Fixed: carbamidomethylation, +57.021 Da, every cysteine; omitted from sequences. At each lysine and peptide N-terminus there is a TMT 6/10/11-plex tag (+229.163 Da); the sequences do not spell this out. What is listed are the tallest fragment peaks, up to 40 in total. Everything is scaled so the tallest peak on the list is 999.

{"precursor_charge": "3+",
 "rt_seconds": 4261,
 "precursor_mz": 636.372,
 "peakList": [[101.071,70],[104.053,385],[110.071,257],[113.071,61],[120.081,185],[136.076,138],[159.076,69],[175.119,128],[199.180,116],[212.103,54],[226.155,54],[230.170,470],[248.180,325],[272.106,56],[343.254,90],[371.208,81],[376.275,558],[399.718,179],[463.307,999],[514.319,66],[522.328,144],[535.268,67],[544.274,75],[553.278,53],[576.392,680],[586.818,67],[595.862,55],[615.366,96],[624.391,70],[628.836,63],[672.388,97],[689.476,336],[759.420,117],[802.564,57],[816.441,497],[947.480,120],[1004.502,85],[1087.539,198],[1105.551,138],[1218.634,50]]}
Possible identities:
1) LGGGTGSGMGTLLISK (0.99)
Formula: C77[13C]8H149N19[15N]2O25S; Calculated mass: 1906.0963 Da; Matched intensity: 69%; Precursor neutral mass: 1906.094 Da; Order not shown by the fragments: none
Peak assignments: 376.28: y1, 463.31: y2, 576.39: y3, 689.48: y4, 802.56: y5, 343.25: b1, 514.32: b4, 615.37: b5, 672.39: b6, 759.42: b7, 816.44: b8, 947.48: b9, 1004.50: b10, 1105.55: b11, 1218.63: b12, 1087.54: b11-H2O, 159.08: int(GT), 104.05: M immonium, 230.17: intact tag

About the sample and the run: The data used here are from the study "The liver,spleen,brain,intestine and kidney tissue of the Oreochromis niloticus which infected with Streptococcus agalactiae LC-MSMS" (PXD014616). Sample: Oreochromis niloticus niloticus. Sample details: fraction: 10. Digestion of the proteins employed trypsin. MS instrument: Q Exactive | fragmentation: HCD.